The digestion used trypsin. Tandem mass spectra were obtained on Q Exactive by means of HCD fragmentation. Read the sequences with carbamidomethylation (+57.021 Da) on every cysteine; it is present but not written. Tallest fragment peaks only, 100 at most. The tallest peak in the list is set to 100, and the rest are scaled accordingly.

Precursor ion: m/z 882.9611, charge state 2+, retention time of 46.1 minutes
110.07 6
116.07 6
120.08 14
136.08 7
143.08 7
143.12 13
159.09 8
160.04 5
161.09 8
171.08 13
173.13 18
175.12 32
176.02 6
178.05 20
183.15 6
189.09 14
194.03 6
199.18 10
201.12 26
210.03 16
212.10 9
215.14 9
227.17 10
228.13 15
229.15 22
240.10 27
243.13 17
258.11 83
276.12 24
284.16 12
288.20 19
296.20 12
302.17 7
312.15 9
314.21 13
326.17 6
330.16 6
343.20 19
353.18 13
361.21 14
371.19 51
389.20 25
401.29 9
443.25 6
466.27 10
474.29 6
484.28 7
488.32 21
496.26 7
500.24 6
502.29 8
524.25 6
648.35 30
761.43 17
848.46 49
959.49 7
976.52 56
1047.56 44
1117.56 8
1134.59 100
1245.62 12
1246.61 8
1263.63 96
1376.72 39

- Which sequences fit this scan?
  STSLLESAQSLCSILR, 0.99

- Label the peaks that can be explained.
  161.09 a2; 171.08 b2-H2O; 173.13 internal SL-CO; 175.12 y1; 189.09 b2; 199.18 internal LL-CO; 201.12 internal SL; 215.14 internal LE-CO; 227.17 internal LL; 243.13 internal LE; 258.11 b3-H2O; 276.12 b3; 284.16 internal TSL-H2O; 288.20 y2; 296.20 internal SLL-H2O; 302.17 internal TSL; 312.15 internal LES-H2O; 314.21 internal SLL; 330.16 internal LES; 361.21 a4; 371.19 b4-H2O; 389.20 b4; 401.29 y3; 443.25 internal SLLE; 474.29 a5; 484.28 b5-H2O; 488.32 y4; 502.29 b5; 648.35 y5; 761.43 y6; 848.46 y7; 959.49 y8-NH3; 976.52 y8; 1047.56 y9; 1134.59 y10; 1245.62 y11-H2O; 1246.61 y11-NH3; 1263.63 y11; 1376.72 y12

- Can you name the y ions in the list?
  y1, y2, y3, y4, y5, y6, y7, y8, y9, y10, y11 and y12.

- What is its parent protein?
  VWFD domain-containing protein (BOX15_Mlig026350g1, A0A267GUZ7), residues 441 to 456; number of other genes with the same peptide: 3.

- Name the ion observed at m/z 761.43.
  The ion y6 gives the peak at m/z 761.43; it corresponds to the last 6 residues (LCSILR), charge 1+.

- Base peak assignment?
  The peak at m/z 1134.59 comes from y10, that is, the last 10 residues (SAQSLCSILR), charge 1+.